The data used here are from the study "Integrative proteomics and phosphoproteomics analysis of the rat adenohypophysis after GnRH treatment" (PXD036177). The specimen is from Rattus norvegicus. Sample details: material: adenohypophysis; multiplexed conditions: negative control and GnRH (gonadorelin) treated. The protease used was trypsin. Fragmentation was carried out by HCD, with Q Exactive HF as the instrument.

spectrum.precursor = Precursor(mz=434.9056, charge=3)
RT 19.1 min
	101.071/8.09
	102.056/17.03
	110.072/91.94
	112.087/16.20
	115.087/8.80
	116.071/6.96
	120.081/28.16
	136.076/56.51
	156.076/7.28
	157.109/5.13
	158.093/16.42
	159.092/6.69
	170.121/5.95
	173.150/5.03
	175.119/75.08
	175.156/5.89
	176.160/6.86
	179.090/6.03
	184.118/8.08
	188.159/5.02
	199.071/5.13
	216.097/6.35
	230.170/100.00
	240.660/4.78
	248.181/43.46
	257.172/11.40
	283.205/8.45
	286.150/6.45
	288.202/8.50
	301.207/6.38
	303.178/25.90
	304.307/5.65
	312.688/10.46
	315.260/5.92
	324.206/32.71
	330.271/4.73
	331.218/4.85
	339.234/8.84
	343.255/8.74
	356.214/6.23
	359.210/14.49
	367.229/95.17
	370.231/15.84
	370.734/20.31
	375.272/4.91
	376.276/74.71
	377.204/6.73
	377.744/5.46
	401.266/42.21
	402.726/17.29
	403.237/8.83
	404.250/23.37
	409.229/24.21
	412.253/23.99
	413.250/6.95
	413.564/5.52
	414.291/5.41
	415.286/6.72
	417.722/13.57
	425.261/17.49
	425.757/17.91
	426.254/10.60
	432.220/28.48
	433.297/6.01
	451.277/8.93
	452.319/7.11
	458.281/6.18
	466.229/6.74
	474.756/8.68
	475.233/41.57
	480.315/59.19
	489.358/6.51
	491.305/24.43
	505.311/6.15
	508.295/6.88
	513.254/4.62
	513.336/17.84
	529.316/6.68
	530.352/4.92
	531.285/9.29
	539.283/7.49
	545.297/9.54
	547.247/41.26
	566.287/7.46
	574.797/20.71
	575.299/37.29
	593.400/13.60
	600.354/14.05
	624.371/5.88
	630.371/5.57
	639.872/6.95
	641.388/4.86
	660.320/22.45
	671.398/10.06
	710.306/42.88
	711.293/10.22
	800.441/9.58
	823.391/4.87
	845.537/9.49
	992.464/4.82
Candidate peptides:
* [TMT6plex]-HILYN[Deamidated]EQR (0.99)
PTMs: a TMT 6/10/11-plex tag on the N-terminus and deamidation on N5
Elemental formula: C55[13C]4H92N15[15N]O17
Precursor error: +1.4 ppm
Explained intensity: 43%
Order not fixed by the main ion series: none
Peaks accounted for: 230.170: whole tag; 367.229: b1; 110.072: imm(H); 175.119: y1; 480.315: b2; 136.076: imm(Y); 710.306: y5; 547.247: y4; 432.220: y3; 303.178: y2; 102.056: imm(E); 158.093: y1-NH3; 112.087: imm(R-NH3); 593.400: b3; 339.234: a1; 101.071: imm(Q); 184.118: b1²⁺; 452.319: a2; 286.150: y2-NH3; 157.109: y1-H2O; 823.391: y6; 240.660: b2²⁺